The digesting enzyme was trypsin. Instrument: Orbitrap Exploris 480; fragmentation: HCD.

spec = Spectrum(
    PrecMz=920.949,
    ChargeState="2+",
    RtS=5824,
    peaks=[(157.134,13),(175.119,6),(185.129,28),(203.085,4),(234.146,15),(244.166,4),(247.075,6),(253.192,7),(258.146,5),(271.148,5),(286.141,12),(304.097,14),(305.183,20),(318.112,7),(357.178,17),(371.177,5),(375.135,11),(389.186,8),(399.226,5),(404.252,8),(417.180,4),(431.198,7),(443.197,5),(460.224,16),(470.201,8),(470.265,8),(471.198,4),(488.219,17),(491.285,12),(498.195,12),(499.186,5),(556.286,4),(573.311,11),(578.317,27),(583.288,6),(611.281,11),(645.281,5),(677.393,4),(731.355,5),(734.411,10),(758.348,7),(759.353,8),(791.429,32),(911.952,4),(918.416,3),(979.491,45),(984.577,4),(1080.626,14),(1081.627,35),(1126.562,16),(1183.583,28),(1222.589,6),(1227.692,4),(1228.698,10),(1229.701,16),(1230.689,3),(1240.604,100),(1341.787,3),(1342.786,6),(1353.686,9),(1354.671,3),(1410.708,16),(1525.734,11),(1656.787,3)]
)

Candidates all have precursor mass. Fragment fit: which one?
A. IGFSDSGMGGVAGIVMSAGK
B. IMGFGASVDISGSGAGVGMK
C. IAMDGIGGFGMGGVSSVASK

C

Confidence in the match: 0.99
Matched peaks:
1240.604 → y14
979.491 → y11
791.429 → y9
185.129 → b2
1183.583 → y13
578.317 → y6
305.183 → y3
488.219 → b5
1126.562 → y12
1410.708 → y16
460.224 → a5
234.146 → y2
304.097 → MDG internal
157.134 → a2
491.285 → y5
286.141 → DGI internal
375.135 → AMDG internal
1525.734 → y17
734.411 → y8
1353.686 → y15
404.252 → y4
318.112 → AMD internal
431.198 → b4
583.288 → b6-H2O
247.075 → MD internal
1222.589 → y14-H2O
258.146 → SVA internal
417.180 → MDGI internal
911.952 → prec-H2O(2+)
203.085 → AM internal
1656.787 → y18